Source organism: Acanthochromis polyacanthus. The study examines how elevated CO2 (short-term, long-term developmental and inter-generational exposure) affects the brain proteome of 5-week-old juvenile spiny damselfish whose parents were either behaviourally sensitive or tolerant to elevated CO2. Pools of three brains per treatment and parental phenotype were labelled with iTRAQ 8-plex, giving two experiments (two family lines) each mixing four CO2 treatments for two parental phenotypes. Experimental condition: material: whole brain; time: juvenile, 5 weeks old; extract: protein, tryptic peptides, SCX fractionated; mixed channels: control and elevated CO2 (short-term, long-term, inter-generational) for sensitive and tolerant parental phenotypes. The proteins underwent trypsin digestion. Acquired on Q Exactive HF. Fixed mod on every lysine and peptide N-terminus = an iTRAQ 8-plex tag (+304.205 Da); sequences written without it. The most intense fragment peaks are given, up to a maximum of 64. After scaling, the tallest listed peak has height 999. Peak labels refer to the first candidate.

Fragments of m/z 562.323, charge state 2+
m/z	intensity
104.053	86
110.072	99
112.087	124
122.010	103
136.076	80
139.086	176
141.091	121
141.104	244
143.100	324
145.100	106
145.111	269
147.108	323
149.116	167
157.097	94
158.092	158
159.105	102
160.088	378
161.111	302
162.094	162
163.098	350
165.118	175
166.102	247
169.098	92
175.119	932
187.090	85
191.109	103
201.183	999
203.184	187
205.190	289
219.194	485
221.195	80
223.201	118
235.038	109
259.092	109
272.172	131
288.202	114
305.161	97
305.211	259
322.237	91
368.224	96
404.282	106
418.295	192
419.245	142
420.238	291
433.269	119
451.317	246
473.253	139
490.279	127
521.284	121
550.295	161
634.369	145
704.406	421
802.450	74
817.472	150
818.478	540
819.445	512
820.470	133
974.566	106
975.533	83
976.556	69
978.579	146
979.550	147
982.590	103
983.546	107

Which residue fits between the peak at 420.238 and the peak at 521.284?
Observed difference: 101.046. Matching residue: threonine (T). Residue mass: 101.048.

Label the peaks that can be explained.
175.119 → y1
490.279 → y4
704.406 → y6
420.238 → b1
521.284 → b2
634.369 → b3
802.450 → b5
158.092 → y1-NH3
305.161 → y2-NH3
473.253 → y4-NH3
112.087 → R-NH3 immonium
305.211 → whole tag

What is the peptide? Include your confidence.
* DTLPAFR (confidence 0.90)

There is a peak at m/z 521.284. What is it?
Ion b2 is the peak at m/z 521.284: the first 2 residues (DT), charge 1+.

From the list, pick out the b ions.
b1, b2, b3 and b5.

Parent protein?
Interferon-induced GTP-binding protein Mx (A0A3Q1GSW4), residues 291 to 297; it is shared, with other genes numbering 2.

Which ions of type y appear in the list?
y1, y4 and y6.